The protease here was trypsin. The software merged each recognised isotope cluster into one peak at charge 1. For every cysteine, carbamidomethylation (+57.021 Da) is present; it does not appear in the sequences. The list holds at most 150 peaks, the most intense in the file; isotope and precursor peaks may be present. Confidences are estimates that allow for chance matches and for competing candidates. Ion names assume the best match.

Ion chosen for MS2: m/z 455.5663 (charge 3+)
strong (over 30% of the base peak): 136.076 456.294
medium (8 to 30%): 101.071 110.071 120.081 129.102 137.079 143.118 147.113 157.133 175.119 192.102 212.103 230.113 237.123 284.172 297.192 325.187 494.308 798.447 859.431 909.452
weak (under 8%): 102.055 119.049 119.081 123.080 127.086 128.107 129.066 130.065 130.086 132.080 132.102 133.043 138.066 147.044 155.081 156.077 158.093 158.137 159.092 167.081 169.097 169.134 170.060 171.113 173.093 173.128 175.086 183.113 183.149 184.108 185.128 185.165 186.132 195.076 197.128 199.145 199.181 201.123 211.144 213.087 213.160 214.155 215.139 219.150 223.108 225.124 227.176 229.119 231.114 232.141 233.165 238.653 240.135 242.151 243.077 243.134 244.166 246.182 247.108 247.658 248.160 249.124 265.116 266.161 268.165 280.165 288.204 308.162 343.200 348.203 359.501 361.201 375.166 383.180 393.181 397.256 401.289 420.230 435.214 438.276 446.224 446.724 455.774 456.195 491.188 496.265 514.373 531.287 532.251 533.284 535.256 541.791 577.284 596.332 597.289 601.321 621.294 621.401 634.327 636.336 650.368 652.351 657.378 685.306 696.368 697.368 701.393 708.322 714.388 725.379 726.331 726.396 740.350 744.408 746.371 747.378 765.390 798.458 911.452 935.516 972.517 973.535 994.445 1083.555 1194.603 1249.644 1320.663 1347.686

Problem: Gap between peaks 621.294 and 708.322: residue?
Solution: The distance between the peaks is 87.028, which fits the residue mass of serine (S), 87.032.

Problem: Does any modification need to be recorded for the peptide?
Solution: Yep: deamidation on N5.

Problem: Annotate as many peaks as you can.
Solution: y1 +K (147.113), y2 +H (284.172), y3 +L (397.256), y4 +P (494.308), y4++ (247.658), y5 +Y (657.378), y6 +S (744.408), y7 +N(deam) (859.431), y8 +L (972.517), y10++ +TQ (601.321), b2 +YT (265.116), b3 +Q (393.181), b5 +LN(deam) (621.294), b6 +S (708.322), y1-H2O (129.102), y1-NH3 (130.086), y2-H2O (266.161), y6-H2O (726.396), y9-NH3 (1083.555), y9-H2O++ (541.791), b2-H2O (247.108), b3-H2O (375.166), a2 (237.123), internal TQL-H2O (325.187), internal TQL (343.200), internal PLH (348.203), Imm-Q (101.071), Imm-H (110.071), Imm-Y (136.076), Imm-Y M+1 (137.079), y4++ M+1 (248.160)

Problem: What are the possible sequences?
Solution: YTQLN(deam)SYPLHK
How sure: 0.99